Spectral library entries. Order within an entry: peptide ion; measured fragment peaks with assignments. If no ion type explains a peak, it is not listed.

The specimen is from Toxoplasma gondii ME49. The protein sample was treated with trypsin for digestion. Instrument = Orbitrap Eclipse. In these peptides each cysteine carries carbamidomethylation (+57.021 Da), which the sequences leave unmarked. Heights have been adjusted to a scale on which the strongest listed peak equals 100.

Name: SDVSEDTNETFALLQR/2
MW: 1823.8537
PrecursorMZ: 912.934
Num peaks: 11
175.119 59 y1
529.349 46 y4
600.383 54 y5
747.454 56 y6
848.497 86 y7
977.556 51 y8
1091.584 52 y9
1192.627 68 y10
1307.662 100 y11
1436.718 43 y12
1523.737 62 y13
How sure: high